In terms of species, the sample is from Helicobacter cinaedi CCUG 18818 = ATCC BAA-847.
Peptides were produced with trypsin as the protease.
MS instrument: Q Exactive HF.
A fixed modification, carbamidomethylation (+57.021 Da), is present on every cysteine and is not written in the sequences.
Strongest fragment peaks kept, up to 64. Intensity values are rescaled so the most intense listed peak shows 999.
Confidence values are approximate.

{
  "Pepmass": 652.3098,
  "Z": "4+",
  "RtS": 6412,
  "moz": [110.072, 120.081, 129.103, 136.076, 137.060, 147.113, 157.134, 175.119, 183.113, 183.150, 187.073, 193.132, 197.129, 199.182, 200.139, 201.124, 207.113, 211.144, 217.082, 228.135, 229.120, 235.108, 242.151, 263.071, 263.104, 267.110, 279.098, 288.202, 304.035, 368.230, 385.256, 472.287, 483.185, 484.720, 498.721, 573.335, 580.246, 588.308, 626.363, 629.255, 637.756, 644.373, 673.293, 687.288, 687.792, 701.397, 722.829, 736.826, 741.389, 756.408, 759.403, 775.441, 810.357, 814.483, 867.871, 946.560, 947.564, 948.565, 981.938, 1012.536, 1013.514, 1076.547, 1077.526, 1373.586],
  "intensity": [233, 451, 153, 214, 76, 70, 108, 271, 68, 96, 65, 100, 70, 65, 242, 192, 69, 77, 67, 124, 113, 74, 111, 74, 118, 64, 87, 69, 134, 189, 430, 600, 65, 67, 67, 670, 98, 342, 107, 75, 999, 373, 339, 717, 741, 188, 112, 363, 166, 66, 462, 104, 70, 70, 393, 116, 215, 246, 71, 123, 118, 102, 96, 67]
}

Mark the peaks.
110.072,imm(H)
120.081,imm(F)
136.076,imm(Y)
175.119,y1
183.150,int(PL-CO)
187.073,int(DA)
193.132,y3²⁺
201.124,int(DL-CO)
211.144,int(PL)
217.082,b2
228.135,y4-NH3²⁺
229.120,int(DL)
235.108,int(FD-CO)
263.104,int(FD)
267.110,int(EH)
279.098,int(YD)
288.202,y2
368.230,y3-NH3
385.256,y3
472.287,y4
483.185,b4
498.721,b8²⁺
573.335,y5
580.246,b9²⁺
626.363,y6-H2O
629.255,b10-NH3²⁺
637.756,b10²⁺
644.373,y6
687.288,b11²⁺
687.792,b11²⁺ 13C
736.826,b12²⁺
741.389,y7-H2O
759.403,y7
810.357,b13²⁺
867.871,b14²⁺
981.938,b16²⁺
1373.586,b11

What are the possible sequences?
SEEHFQTHYDVVFDLDATSPLR
Conf.: 99%